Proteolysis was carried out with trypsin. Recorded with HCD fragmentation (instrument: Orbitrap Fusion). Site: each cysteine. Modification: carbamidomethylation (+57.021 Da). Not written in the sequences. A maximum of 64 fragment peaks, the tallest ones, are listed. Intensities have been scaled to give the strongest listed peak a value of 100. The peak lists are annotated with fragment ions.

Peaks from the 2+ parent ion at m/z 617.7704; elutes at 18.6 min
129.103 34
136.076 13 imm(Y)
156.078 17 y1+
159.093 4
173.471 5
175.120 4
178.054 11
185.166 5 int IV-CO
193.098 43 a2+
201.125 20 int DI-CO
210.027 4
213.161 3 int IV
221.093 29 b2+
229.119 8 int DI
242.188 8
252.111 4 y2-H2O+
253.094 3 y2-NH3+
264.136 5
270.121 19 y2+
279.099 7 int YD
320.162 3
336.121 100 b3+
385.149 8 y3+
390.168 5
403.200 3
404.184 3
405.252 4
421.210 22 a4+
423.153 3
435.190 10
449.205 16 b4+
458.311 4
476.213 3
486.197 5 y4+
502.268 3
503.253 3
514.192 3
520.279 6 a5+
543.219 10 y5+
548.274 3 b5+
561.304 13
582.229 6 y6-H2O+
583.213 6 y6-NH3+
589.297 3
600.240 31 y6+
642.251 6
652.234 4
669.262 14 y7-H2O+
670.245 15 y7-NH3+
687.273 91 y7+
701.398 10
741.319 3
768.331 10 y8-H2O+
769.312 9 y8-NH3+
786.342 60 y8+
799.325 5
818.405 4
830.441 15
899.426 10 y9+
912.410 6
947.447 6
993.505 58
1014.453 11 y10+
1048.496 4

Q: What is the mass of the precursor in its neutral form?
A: That works out to 1233.526 Da: (m/z − 1.00728) × 2.

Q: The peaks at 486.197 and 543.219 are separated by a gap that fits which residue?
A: The residue mass of glycine (G) is 57.021, which matches the gap of 57.022.

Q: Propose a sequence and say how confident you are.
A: GYDIVSGGTDNH (99%)

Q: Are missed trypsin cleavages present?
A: No, none.

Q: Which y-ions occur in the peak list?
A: y1, y2, y3, y4, y5, y6, y7, y8, y9 and y10.